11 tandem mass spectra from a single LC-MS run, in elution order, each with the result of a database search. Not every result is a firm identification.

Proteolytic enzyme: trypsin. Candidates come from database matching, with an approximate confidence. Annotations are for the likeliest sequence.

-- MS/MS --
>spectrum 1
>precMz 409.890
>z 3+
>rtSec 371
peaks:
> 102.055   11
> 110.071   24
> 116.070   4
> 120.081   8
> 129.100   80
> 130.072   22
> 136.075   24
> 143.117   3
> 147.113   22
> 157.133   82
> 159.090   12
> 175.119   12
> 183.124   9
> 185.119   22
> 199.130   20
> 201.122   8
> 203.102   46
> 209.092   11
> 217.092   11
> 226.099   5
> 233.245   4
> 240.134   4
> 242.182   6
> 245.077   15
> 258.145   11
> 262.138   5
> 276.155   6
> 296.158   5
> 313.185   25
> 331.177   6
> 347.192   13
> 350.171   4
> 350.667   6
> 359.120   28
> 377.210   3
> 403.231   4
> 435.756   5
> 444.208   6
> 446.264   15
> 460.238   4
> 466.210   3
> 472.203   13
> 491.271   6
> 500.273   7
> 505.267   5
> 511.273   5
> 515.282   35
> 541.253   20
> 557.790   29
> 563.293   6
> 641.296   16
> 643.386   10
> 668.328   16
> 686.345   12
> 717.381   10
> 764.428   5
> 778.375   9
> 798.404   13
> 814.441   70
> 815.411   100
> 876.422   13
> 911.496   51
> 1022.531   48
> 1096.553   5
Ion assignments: 147.113 y1 | 347.192 y3 | 515.282 y5 | 258.145 y5 2+ | 798.404 y8 | 201.122 y2-NH3 | 102.055 imm(E)
Assignment: KTSIADPAPEAK [0.35]

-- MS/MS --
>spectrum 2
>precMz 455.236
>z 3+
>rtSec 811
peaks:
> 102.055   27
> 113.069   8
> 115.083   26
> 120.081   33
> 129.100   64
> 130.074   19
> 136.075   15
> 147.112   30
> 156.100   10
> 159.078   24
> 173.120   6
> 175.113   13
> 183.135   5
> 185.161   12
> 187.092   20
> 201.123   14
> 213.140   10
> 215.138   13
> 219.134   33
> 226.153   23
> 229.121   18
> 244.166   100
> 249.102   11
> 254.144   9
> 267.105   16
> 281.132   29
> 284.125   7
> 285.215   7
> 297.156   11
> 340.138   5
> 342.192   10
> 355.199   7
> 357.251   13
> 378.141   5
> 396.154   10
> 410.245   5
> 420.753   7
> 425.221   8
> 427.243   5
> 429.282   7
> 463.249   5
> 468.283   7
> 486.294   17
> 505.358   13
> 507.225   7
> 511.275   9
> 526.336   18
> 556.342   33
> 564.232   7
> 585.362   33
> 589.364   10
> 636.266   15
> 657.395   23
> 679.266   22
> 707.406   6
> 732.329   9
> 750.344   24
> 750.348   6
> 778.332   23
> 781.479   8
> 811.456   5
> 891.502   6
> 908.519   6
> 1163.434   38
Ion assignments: -
Assignment: unassigned

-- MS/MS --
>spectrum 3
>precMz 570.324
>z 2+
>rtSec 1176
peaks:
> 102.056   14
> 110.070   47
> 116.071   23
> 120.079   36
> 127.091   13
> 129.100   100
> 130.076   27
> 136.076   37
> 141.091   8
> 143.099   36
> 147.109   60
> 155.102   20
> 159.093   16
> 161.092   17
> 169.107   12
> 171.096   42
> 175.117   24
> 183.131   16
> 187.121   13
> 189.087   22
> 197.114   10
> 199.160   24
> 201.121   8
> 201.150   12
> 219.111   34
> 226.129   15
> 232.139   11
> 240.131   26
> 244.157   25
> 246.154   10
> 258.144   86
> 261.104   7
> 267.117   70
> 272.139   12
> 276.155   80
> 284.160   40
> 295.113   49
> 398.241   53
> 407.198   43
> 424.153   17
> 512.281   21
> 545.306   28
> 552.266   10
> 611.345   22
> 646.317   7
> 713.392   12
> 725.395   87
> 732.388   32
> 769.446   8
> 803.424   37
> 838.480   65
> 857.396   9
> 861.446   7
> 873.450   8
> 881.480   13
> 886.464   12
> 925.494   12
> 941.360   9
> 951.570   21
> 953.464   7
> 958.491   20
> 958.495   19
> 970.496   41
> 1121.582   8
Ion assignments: 398.241 y4 | 512.281 y5 | 611.345 y6 | 725.395 y7 | 838.480 y8 | 951.570 y9 | 189.087 b2 | 284.160 b3-H2O | 161.092 a2
Assignment: STLLNVNPGPK [0.95]
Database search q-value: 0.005

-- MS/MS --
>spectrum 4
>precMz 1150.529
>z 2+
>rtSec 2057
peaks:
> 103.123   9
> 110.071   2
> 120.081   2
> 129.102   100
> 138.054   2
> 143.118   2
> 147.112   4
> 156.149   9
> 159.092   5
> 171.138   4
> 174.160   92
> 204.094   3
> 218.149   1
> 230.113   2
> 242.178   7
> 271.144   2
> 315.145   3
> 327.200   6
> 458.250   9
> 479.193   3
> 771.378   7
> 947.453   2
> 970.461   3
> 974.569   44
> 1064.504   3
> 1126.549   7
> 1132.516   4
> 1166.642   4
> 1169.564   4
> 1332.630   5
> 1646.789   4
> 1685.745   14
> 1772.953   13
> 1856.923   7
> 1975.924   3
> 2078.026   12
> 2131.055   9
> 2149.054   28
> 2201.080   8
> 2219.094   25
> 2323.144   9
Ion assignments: -
Assignment: no confident match

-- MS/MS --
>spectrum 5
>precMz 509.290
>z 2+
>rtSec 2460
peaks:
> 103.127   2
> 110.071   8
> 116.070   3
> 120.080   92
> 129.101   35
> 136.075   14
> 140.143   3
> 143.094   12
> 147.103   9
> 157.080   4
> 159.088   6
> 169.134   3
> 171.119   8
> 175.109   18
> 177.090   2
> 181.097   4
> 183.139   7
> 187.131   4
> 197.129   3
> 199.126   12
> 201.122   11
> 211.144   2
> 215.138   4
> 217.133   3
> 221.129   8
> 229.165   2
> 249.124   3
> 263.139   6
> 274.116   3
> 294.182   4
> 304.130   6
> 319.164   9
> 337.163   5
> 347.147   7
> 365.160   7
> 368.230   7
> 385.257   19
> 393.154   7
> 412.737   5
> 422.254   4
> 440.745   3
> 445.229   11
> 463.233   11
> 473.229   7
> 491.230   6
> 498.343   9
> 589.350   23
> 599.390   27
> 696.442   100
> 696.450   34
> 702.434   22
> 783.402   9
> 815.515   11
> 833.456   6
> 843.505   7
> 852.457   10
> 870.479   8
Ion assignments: 385.257 y3 | 498.343 y4 | 599.390 y5 | 696.442 y6 | 843.505 y7 | 422.254 y7 2+ | 368.230 y3-NH3 | 304.130 b3-H2O | 197.129 int. TI-H2O | 211.144 int. IP | 215.138 int. TI | 120.080 imm(F)
Assignment: SSFPTIPLR [0.90]
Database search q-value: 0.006

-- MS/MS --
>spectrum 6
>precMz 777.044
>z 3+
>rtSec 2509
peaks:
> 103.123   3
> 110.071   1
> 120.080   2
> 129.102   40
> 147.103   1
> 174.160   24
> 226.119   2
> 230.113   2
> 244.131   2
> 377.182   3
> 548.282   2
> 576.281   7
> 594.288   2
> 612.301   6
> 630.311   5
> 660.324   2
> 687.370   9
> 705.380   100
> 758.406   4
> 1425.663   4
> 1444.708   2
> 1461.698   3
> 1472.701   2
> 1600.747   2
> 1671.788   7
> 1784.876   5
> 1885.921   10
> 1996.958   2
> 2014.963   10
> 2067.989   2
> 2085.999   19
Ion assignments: 1472.701 y11 | 1600.747 y12 | 1671.788 y13 | 1784.876 y14 | 1885.921 y15 | 2014.963 y16 | 2085.999 y17 | 244.131 b2 | 1996.958 y16-H2O | 2067.989 y17-H2O | 226.119 b2-H2O | 377.182 int. QFT | 120.080 imm(F)
Assignment: DKAETLAQYGEEQFTTWRR [0.90]
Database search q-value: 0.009

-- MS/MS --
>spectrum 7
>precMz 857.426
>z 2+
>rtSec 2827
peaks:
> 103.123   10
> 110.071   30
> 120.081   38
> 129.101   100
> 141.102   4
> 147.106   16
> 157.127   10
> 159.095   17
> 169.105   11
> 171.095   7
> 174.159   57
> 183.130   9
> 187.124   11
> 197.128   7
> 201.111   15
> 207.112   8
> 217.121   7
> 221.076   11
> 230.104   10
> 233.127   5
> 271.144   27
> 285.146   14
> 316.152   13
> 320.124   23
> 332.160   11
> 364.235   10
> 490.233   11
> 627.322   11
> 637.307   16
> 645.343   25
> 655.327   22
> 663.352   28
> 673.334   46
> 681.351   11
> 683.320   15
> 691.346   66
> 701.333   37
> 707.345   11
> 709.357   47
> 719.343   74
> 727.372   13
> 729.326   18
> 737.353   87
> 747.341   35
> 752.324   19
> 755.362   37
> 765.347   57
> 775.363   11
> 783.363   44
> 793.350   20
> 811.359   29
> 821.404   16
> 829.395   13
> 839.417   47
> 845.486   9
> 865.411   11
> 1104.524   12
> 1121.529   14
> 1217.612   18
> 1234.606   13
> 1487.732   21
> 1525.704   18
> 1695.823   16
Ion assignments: -
Assignment: none found

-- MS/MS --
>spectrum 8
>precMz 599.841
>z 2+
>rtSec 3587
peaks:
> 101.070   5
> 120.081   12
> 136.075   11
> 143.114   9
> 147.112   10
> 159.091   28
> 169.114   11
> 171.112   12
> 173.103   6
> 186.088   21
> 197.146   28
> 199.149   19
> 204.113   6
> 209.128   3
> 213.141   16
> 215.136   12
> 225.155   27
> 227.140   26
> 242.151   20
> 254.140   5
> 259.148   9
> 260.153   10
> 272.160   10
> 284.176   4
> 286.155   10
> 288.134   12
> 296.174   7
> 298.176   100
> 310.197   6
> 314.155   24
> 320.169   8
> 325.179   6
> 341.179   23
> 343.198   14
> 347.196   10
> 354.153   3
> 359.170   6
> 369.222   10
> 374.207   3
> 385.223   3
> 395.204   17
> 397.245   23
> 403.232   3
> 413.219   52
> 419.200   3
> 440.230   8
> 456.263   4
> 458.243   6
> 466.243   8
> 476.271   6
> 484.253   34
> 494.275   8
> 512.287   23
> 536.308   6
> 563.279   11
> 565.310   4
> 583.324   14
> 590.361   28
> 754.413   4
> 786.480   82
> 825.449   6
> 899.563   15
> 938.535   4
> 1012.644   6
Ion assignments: -
Assignment: no peptide assigned

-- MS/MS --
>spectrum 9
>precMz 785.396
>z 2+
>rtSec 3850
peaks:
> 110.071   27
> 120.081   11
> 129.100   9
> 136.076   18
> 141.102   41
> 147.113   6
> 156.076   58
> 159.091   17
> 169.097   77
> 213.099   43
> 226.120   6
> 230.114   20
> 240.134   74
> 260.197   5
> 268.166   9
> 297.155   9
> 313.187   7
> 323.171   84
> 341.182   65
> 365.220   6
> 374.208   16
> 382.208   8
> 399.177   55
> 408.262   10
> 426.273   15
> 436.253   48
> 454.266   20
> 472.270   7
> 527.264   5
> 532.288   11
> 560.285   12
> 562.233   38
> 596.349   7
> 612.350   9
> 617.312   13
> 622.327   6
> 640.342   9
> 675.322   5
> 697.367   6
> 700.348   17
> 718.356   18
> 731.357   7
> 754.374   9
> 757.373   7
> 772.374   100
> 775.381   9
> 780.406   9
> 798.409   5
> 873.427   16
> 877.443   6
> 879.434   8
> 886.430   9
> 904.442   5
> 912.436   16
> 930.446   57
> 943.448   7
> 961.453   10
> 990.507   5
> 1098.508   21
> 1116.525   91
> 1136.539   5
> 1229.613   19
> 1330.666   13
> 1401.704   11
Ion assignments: -
Assignment: not identified

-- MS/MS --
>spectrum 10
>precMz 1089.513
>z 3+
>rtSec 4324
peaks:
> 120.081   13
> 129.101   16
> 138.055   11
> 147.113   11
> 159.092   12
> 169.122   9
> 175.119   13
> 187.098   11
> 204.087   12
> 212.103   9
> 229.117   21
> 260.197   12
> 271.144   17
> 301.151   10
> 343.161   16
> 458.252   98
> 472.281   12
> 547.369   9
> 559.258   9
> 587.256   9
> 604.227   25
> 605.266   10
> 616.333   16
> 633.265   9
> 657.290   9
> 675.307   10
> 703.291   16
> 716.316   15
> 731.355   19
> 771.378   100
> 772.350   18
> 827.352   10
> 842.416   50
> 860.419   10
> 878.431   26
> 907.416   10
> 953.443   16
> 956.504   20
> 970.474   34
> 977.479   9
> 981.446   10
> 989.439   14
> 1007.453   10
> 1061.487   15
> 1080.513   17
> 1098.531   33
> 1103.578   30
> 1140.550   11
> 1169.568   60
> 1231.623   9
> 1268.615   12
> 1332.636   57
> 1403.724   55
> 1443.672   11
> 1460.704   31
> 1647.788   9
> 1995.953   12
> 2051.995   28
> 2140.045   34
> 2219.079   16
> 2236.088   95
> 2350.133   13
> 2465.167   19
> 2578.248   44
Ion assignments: -
Assignment: no reliable match

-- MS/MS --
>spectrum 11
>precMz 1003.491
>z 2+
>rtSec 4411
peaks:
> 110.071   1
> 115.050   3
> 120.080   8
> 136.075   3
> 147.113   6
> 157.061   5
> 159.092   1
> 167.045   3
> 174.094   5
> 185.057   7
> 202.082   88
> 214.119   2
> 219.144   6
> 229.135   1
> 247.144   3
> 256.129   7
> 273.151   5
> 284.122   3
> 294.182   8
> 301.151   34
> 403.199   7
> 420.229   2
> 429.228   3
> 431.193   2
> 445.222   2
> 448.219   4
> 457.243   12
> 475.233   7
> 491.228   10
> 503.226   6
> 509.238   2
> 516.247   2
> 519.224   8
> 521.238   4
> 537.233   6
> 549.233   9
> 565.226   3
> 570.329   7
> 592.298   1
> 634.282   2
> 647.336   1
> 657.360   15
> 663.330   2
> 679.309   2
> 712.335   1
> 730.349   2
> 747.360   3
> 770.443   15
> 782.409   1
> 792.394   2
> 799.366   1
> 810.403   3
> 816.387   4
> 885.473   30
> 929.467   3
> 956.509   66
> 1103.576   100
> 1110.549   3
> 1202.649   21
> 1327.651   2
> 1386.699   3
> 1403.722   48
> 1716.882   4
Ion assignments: -
Assignment: unidentified